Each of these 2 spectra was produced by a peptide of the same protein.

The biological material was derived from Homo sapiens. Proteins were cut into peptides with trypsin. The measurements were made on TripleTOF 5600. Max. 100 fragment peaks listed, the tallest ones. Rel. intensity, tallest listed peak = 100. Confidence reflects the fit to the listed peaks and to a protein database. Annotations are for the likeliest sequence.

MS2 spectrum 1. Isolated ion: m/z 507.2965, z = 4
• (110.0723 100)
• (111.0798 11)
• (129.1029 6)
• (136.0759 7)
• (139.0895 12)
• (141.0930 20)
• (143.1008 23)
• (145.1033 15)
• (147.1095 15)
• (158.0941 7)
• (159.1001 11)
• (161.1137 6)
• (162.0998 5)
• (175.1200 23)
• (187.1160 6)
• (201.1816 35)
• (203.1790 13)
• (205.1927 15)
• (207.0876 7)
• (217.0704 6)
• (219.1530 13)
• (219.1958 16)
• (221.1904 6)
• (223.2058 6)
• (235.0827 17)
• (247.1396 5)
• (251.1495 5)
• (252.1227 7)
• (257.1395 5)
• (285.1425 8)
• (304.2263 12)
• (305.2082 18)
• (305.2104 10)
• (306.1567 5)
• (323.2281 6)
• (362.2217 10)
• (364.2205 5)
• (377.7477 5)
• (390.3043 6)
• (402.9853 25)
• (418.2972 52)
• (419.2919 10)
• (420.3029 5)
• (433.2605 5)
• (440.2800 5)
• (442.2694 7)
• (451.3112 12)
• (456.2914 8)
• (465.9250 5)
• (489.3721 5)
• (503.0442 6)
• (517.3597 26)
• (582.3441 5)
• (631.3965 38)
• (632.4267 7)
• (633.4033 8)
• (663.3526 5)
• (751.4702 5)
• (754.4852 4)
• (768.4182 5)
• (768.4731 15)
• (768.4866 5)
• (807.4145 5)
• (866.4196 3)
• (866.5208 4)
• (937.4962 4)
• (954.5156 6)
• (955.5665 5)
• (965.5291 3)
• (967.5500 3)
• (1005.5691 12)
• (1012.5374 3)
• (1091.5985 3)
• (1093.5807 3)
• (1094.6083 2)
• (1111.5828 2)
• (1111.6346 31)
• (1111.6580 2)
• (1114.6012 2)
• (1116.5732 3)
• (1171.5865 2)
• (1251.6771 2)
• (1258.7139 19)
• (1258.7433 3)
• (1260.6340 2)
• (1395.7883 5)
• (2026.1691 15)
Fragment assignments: 175.12: y1 | 754.49: y3 | 377.75: y3²⁺ | 442.27: y4²⁺ | 1111.63: y6 | 1258.71: y7 | 1395.79: y8 | 465.93: y8³⁺ | 418.30: b1 | 517.36: b2 | 631.40: b3 | 768.47: b4 | 158.09: y1-NH3 | 866.52: y4-NH3 | 433.26: y4-H2O²⁺ | 1094.61: y6-NH3 | 390.30: a1 | 489.37: a2 | 503.04: precursor-NH3⁴⁺ | 2026.17: precursor | 110.07: imm(H) | 305.21: intact tag
First choice: (itraq8)-LVNHFVEEFK(itraq8)R (0.99)

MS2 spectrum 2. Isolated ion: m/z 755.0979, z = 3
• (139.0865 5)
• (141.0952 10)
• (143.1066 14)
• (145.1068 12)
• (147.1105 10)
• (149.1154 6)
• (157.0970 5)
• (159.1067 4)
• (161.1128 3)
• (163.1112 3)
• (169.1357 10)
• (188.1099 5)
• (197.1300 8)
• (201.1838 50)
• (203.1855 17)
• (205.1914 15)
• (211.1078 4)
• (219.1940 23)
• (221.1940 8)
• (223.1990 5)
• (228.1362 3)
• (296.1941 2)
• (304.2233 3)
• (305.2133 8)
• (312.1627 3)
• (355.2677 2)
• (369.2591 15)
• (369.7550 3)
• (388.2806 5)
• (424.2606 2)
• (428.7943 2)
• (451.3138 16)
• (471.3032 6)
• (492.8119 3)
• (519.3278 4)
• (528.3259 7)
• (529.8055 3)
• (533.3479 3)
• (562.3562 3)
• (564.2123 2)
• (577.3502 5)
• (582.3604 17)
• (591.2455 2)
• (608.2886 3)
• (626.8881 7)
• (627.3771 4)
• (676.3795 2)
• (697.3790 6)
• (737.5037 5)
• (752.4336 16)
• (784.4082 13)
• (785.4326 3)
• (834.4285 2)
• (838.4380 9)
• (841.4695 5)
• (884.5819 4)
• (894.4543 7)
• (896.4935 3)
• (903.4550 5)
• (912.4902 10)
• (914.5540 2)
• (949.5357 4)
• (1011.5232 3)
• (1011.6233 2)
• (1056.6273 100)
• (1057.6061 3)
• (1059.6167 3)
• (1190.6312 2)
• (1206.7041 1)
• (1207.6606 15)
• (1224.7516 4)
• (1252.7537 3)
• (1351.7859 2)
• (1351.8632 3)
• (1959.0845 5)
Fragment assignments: 451.31: y1 | 582.36: y2 | 697.38: y3 | 784.41: y4 | 912.49: y5 | 1207.66: y8 | 737.50: b1 | 369.26: b1²⁺ | 884.58: b2 | 471.30: b3²⁺ | 1056.63: b4 | 577.35: b5²⁺ | 1252.75: b6 | 626.89: b6²⁺ | 841.47: b10²⁺ | 894.45: y5-H2O | 1190.63: y8-NH3 | 1224.75: a6 | 296.19: int. PVV | 305.21: intact tag
First choice: (itraq8)-K(itraq8)FGDPVVQSDMK(itraq8) (0.99)

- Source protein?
  Heat shock 70 kDa protein 1A (HSPA1A, P0DMV8).

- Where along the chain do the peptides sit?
  KFGDPVVQSDMK (77-88), LVNHFVEEFKR (237-247).

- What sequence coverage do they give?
  The sequence coverage is 23 of 641 residues, equal to 4%.